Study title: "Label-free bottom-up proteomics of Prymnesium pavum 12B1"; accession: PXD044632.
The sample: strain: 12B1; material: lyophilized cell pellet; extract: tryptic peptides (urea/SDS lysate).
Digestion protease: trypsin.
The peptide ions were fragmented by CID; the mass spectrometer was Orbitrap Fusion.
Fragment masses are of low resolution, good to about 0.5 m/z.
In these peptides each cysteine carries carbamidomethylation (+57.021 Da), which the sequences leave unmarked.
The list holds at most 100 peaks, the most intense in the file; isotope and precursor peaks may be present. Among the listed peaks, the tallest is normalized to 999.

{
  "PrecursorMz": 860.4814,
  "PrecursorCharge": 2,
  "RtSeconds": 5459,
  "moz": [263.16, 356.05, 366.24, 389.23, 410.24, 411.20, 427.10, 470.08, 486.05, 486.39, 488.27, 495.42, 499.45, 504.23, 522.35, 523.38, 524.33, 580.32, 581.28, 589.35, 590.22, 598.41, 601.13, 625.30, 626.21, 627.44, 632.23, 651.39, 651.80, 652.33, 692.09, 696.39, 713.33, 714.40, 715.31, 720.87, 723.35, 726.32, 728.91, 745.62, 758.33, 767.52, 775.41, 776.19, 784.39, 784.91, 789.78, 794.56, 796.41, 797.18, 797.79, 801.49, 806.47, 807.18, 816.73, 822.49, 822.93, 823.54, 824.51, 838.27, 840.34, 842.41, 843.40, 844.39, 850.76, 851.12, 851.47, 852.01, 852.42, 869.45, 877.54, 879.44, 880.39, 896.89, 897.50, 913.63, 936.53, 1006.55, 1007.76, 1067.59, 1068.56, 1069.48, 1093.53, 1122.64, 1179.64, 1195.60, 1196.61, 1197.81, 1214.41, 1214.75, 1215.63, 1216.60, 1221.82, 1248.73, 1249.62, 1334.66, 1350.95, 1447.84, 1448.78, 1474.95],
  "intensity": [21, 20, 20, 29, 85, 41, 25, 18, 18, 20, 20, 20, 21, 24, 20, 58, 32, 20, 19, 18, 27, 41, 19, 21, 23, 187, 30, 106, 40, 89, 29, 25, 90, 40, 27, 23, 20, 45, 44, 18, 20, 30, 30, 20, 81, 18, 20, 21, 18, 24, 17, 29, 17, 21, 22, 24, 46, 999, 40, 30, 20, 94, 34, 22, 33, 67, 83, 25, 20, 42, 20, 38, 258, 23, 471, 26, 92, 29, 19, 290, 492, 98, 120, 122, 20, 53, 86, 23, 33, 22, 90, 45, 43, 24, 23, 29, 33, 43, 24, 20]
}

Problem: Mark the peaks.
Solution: y6+ 627.44; y7+ +V 726.32; y8+ +P 823.54; y9+ +I 936.53; y11+ +DA 1122.64; y12+ +V 1221.82; b6+ 598.41; b7+ +D 713.33; b8+ +A 784.39; b9+ +I 897.50; b11+ +PV 1093.53; b6-H2O+ 580.32; b7-NH3+ 696.39; b9-H2O+ 879.44; b9-NH3+ 880.39; a9+ 869.45; prec-H2O++ 851.47; b7+ 13C 714.40; y8+ 13C 824.51

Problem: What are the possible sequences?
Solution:
- AANLEVDAIPVPANVVK, probability 99%

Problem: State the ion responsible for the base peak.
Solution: The ion observed at m/z 823.54 is y8+. It represents the last 8 residues (PVPANVVK), charge 1+.

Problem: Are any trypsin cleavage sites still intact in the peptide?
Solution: No missed cleavages.

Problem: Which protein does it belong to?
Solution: Pyruvate dehydrogenase E1 component subunit beta (AB1Y20_019886, A0AB34JWF9), residues 331 to 347.

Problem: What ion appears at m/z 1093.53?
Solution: m/z 1093.53 represents b11+, namely the first 11 residues (AANLEVDAIPV), charge 1+.